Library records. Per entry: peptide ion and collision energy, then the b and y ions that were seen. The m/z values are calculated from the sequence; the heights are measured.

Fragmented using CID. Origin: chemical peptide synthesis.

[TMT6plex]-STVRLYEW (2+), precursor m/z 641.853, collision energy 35
205.10	30	y_1+
317.20	40	b_1+
334.14	10	y_2+
337.21	130	b_4++
393.76	60	b_5++
418.25	40	b_2+
475.29	110	b_6++
517.32	90	b_3+
539.81	999	b_7++
610.29	30	y_4+
673.42	20	b_4+
766.39	20	y_5+
786.50	20	b_5+
865.46	40	y_6+
949.57	30	b_6+
966.50	60	y_7+
1078.61	40	b_7+

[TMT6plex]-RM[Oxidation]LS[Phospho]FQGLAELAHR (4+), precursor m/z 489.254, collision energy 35
156.59	30	y_2++
175.12	110	y_1+
192.11	30	y_3++
248.65	180	y_4++
289.50	20	y_8+++
312.18	230	y_2+
313.17	110	y_5++
323.70	10	b_3++
332.19	110	y_9+++
348.69	150	y_6++
381.21	40	y_10+++
383.21	669	y_3+
386.27	70	b_1+
405.24	50	y_7++
407.20	20	b_4++
433.75	100	y_8++
436.87	100	y_11+++
474.57	609	y_12+++
480.73	100	b_5++
496.30	390	y_4+
497.78	110	y_9++
523.58	20	y_13+++
533.31	40	b_2+
544.76	120	b_6++
571.31	120	y_10++
573.27	629	b_7++
593.97	100	b_13+++
625.34	280	y_5+
629.81	699	b_8++
646.39	40	b_3+
654.81	50	y_11++
665.33	579	b_9++
696.38	180	y_6+
729.85	999	b_10++
786.40	130	b_11++
821.91	60	b_12++

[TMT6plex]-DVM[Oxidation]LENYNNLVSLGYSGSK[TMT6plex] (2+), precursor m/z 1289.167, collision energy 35
444.27	45	b_2+
520.33	91	y_3+
607.36	136	y_4+
770.42	136	y_5+
827.45	545	y_6+
833.43	91	b_5+
940.53	227	y_7+
947.47	45	b_6+
1027.56	999	y_8+
1110.53	91	b_7+
1126.63	272	y_9+
1224.58	136	b_8+
1239.71	272	y_10+
1338.62	45	b_9+
1353.76	136	y_11+
1451.70	182	b_10+
1467.80	136	y_12+
1550.77	318	b_11+
1630.86	91	y_13+
1637.80	45	b_12+
1744.91	182	y_14+
1873.95	45	y_15+
1970.97	45	b_15+

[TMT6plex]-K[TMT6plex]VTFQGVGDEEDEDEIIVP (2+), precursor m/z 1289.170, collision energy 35
587.43	10	b_1+
695.91	20	b_9++
824.95	10	b_11++
882.46	90	b_12++
946.99	30	b_13++
1004.50	140	b_14++
1058.49	10	y_9+
1062.67	20	b_5+
1069.02	230	b_15++
1119.69	10	b_6+
1125.56	460	b_16++
1182.10	999	b_17++
1218.76	40	b_7+
1231.64	999	b_18++
1390.81	40	b_9+

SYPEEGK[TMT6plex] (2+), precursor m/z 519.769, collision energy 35
376.28	10	y_1+
394.72	999	y_5++
433.30	40	y_2+
477.20	20	b_4+
562.34	30	y_3+
606.24	20	b_5+
788.44	30	y_5+

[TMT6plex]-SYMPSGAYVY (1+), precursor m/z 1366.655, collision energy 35
480.27	110	b_2+
611.31	320	b_3+
708.36	10	b_4+
756.36	90	y_7+
795.39	70	b_5+
852.41	120	b_6+
887.40	30	y_8+
923.45	340	b_7+
1050.46	10	y_9+
1086.51	679	b_8+
1185.58	999	b_9+

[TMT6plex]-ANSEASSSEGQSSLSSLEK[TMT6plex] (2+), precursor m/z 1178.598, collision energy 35
376.28	300	y_1+
415.25	110	b_2+
502.28	50	b_3+
505.32	250	y_2+
604.34	50	y_9++
618.40	300	y_3+
631.32	569	b_4+
697.37	20	y_11++
702.36	360	b_5+
705.43	260	y_4+
789.39	330	b_6+
792.47	460	y_5+
863.44	20	y_15++
876.43	250	b_7+
905.55	170	y_6+
927.96	30	y_16++
963.46	300	b_8+
971.48	10	y_17++
992.58	280	y_7+
1079.61	509	y_8+
1092.50	679	b_9+
1149.52	100	b_10+
1207.67	60	y_9+
1264.69	999	y_10+
1277.58	320	b_11+
1364.61	210	b_12+
1393.74	300	y_11+
1451.64	160	b_13+
1480.77	330	y_12+
1564.73	310	b_14+
1567.80	519	y_13+
1651.76	180	b_15+
1654.83	290	y_14+
1725.87	470	y_15+
1738.79	140	b_16+
1851.88	100	b_17+
1854.91	40	y_16+
1941.95	30	y_17+
1980.92	340	b_18+

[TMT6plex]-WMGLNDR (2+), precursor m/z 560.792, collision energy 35
175.12	320	y_1+
290.15	20	y_2+
404.19	20	y_3+
416.25	290	b_1+
517.27	30	y_4+
547.29	240	b_2+
574.29	160	y_5+
604.31	240	b_3+
705.33	370	y_6+
717.40	310	b_4+
831.44	180	b_5+
946.47	999	b_6+